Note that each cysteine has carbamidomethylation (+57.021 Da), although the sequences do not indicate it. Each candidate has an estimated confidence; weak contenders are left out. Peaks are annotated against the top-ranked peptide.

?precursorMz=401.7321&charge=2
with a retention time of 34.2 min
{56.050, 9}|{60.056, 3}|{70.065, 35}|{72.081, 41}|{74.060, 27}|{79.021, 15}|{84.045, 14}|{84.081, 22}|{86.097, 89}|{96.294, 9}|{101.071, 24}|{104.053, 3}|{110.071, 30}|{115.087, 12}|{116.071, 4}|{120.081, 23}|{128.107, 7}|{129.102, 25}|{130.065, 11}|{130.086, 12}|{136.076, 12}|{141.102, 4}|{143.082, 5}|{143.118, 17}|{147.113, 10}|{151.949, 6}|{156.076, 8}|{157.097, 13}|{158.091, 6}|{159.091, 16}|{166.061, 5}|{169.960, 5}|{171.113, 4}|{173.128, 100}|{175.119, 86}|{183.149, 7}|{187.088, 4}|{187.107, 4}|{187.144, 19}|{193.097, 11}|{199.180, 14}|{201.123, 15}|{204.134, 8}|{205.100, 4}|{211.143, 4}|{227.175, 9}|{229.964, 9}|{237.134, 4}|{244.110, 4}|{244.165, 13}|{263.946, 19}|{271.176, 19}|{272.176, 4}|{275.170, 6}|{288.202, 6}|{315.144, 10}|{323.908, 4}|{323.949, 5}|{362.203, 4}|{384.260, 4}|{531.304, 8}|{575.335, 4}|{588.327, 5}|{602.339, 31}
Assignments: 175.119 [y1 +R] | 288.202 [y2 +I] | 531.304 [y4 +GW] | 602.339 [y5 +A] | 201.123 [b2 +TV] | 158.091 [y1-NH3] | 271.176 [y2-NH3] | 74.060 [a1] | 173.128 [a2] | 244.165 [a3] | 143.118 [internal VA-CO] | 171.113 [internal VA] | 244.110 [internal GW] | 315.144 [internal AGW] | 72.081 [immonium V] | 86.097 [immonium L/I] | 159.091 [immonium W]
Assignment: TVAGWIR (confidence 0.90)
Modifications: none
Formula: C37H59N11O9
Theoretical neutral mass: 801.4497 Da
Mass error: -0.1 ppm
Explained intensity: 51%
From protein: Sec-independent protein translocase protein TatB (tatB, P69426)
Species: Escherichia coli
Neutral mass: 801.450 Da
Order not fixed by the main ion series: T1-V2, G4-W5

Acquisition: Species: Escherichia coli. The peptides result from digestion with trypsin. Acquired on Q Exactive with HCD.